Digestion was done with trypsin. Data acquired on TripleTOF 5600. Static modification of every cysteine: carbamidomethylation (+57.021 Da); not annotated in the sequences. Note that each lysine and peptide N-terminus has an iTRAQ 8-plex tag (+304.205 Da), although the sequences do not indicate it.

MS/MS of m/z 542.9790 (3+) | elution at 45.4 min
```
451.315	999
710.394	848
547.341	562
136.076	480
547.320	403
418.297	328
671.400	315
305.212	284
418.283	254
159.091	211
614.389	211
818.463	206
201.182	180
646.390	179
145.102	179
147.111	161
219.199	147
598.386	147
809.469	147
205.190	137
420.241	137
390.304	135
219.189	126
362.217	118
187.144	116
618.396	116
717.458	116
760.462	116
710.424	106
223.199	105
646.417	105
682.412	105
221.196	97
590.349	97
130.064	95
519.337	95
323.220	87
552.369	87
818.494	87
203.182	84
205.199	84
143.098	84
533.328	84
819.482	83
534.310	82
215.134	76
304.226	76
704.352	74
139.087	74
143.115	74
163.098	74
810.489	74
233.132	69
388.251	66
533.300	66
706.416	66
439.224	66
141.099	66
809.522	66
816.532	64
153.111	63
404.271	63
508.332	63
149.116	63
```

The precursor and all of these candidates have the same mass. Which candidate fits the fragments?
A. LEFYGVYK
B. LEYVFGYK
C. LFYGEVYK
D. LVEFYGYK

B
A count of matched b and y ions gives 4 for A, 8 for B, 3 for C and 5 for D.

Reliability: 0.99
Fragment ions:
451.315	y1
614.389	y2
671.400	y3
818.463	y4
418.297	b1
547.341	b2
710.394	b3
809.469	b4
390.304	a1
519.337	a2
682.412	a3
136.076	imm(Y)
305.212	whole tag